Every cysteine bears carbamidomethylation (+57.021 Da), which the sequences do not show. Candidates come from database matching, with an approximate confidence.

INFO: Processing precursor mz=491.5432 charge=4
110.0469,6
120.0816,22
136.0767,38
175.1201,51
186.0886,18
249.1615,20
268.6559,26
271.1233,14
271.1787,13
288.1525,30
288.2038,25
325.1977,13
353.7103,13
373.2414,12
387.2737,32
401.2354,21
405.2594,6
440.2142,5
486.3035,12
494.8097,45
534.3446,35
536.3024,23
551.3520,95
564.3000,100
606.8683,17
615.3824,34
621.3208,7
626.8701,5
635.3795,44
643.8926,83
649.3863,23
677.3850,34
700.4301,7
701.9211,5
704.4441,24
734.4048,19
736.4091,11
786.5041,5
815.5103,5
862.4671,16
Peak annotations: y1 +R (175.1201), y2 +I (288.2038), y3 +V (387.2737), y4 +F (534.3446), y6 +GL (704.4441), y8 2+ +QR (494.8097), y9 2+ +L (551.3520), y10 2+ +Q (615.3824), y11 2+ +G (643.8926), y12 2+ +L (700.4301), b2 +MR (288.1525), b3 +I (401.2354), b4 +Y (564.3000), b5 +L (677.3850), b6 +G (734.4048), b7 +Q (862.4671), y2-NH3 (271.1787), y10-NH3 2+ (606.8683), y11-NH3 2+ (635.3795), b2-NH3 (271.1233), a3 (373.2414), a4 (536.3024), a5 (649.3863), GQ internal (186.0886), imm(F) (120.0816), imm(Y) (136.0767)
Candidate sequences:
#1 MRIYLGQLQRGLFVIR (99%)
Molecular formula: C90H151N27O20S; Theoretical neutral mass: 1962.1349 Da; Precursor mass error: +4.5 ppm; Explained intensity: 86%; Backbone bonds with an ion: 12 of 15; Source protein: Sin3 histone deacetylase corepressor complex component SDS3 (SUDS3, Q9H7L9); Taxon: Homo sapiens

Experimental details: The sample is from Homo sapiens. Protease for the digest: trypsin. These are HCD spectra.